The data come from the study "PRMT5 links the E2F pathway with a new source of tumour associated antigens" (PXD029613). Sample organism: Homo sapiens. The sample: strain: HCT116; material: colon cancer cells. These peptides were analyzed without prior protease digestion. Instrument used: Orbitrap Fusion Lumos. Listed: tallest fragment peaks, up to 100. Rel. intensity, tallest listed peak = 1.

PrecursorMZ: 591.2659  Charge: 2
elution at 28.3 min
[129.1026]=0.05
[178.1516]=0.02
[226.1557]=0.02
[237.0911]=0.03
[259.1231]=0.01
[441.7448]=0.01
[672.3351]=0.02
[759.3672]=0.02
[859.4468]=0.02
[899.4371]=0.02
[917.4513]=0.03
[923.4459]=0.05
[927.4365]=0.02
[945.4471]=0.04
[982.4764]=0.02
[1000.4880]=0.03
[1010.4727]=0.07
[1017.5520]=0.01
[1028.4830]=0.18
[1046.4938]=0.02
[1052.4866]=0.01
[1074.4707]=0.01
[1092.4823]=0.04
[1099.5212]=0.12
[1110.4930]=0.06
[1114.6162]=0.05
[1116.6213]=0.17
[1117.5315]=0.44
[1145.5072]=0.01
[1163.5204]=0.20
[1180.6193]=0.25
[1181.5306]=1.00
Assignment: EEERKSWM(ox)A
Confidence: 0.90
Other contenders: none
Elemental formula: C49H76N14O18S
Calculated monoisotopic mass: 1180.5183 Da
Mass error: -0.9 ppm
Share of listed intensity explained: 49%
Backbone bonds with an ion: 6 of 8
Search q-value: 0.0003
Protein: SH3 domain-binding protein 2 (SH3BP2, P78314)
Organism: Homo sapiens
Identified fragments: y(2) = 237.0911 | b(5) = 672.3351 | b(6) = 759.3672 | y(7)-CH4SO = 859.4468 | a(7) = 917.4513 | y(7) = 923.4459 | b(7)-H2O = 927.4365 | b(7) = 945.4471 | b(8)-CH4SO = 1028.4830 | y(8) = 1052.4866 | b(8)-H2O = 1074.4707 | b(8) = 1092.4823 | parent = 1181.5306